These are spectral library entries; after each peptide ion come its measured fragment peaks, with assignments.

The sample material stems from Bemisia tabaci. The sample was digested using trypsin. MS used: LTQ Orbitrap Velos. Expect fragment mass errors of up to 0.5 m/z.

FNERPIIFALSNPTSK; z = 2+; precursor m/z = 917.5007
[
414.51,13
432.37,46 <y4>
545.01,11
547.20,21 <b4>
633.29,25 <y6>
713.60,11
714.48,14
722.65,30
746.47,16 <y7>
750.18,11
753.25,11
757.13,20 <b6>
778.61,14
787.12,14 <y14^2>
802.59,12
808.40,14
811.36,14
817.54,20 <y8>
818.41,11 <y8 isotope>
842.48,13 <a7>
870.40,36 <b7>
871.42,13 <b7 isotope>
885.25,13
886.49,15
889.63,27
893.36,40
896.07,23
897.06,41
897.88,14
899.45,51
900.42,34
905.67,12
908.24,65 <precursor-H2O^2>
909.06,64
964.50,20 <y9>
965.38,13 <y9 isotope>
1017.42,27 <b8>
1018.42,22 <b8 isotope>
1019.61,17
1077.46,14 <y10>
1088.42,24 <b9>
1089.41,26
1158.29,12
1159.02,20
1164.45,11
1192.53,15
1201.52,60 <b10>
1202.51,37 <b10 isotope>
1203.47,13
1238.99,13
1253.55,17
1254.35,16
1270.47,13 <b11-H2O or y12-NH3>
1276.53,12
1277.37,16
1287.53,24 <y12>
1288.52,57 <b11>
1289.57,33 <b11 isotope>
1374.58,15
1402.52,100 <b12>
1403.52,92 <b12 isotope>
1404.58,28
1600.74,15 <b14>
1601.71,12 <b14 isotope>
]
Confidence: 0.99